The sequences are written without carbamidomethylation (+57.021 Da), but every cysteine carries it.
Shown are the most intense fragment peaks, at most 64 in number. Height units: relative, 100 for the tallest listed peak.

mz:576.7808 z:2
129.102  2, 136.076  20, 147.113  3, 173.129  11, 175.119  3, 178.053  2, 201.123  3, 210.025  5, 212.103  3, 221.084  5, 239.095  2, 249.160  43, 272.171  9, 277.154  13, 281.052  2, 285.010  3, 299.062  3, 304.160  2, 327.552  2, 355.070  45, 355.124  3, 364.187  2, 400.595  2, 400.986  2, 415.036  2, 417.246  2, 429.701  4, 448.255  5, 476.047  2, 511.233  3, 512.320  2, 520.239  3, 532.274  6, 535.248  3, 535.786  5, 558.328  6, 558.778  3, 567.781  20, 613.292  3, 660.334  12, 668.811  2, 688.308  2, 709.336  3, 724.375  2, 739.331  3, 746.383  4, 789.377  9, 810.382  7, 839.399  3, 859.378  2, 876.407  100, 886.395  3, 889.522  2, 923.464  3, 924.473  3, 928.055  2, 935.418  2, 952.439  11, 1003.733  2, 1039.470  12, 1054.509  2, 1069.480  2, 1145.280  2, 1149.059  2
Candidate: LYSEQDIER
Match probability: 99%
Modified residues: none
Elemental formula: C49H77N13O19
Bonds covered: 8 of 8
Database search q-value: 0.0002
Source protein: Transcriptional regulator, MerR family (cbdbA1373, A0A916KNA3)
Location: 45-53
Species: Dehalococcoides mccartyi
Precursor neutral mass: 1151.547 Da
Fragment annotation: 136.08: imm(Y); 175.12: y1; 249.16: a2; 277.15: b2; 304.16: y2; 364.19: b3; 417.25: y3; 429.70: y7-H2O++; 511.23: y8-H2O++; 520.24: y8++; 532.27: y4; 567.78: parent-H2O++; 660.33: y5; 789.38: y6; 859.38: y7-NH3; 876.41: y7; 1039.47: y8
Probably mixed in: QTITNM(ox)PFGK (2+), giving 147.11: y1; 448.26: y4; 709.34: y6; 810.38: y7; 923.46: y8

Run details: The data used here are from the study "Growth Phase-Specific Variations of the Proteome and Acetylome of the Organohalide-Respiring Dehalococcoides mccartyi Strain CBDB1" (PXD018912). Species of origin: Dehalococcoides mccartyi CBDB1. The study examines how the proteome and the lysine acetylome of the organohalide-respiring bacterium Dehalococcoides mccartyi strain CBDB1 change across growth phases when it grows on 1,2,3-trichlorobenzene. Triplicate cultures were harvested in exponential and stationary phase. A second experiment also covered the inoculum and a control culture without electron acceptor, alongside transcript quantification of reductive dehalogenase genes. Sample details: strain: CBDB1; material: cells; medium: carbonate-buffered synthetic medium with acetate, hydrogen and 1,2,3-trichlorobenzene. The peptides come from proteins digested with trypsin.